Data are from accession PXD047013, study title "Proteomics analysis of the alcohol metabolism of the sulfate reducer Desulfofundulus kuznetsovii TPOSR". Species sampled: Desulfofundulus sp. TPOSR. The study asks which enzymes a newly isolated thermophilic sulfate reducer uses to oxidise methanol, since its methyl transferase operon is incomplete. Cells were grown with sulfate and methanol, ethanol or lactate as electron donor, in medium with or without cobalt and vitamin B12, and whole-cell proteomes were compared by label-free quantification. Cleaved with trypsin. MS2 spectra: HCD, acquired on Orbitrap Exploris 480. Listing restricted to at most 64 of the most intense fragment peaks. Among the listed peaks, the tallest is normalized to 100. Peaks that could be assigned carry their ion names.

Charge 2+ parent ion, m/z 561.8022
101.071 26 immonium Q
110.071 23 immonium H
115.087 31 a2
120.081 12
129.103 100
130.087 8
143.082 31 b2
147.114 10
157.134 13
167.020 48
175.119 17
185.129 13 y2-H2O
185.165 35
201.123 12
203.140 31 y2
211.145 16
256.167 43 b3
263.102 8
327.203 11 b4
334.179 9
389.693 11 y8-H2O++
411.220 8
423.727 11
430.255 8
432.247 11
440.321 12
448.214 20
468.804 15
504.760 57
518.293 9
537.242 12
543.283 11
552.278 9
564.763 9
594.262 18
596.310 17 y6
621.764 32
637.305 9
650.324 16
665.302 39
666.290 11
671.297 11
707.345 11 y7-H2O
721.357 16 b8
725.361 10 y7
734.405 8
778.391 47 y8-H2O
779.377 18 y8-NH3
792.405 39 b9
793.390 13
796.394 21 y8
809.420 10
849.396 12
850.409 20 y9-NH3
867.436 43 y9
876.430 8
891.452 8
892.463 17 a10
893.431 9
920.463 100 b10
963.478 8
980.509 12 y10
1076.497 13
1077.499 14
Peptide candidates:
- AALAAEHGAQLA - 0.99
Elemental formula: C48H79N15O16; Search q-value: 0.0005; Measured neutral mass: 1121.590 Da; Order not shown by the fragments: H7-G8, L11-A12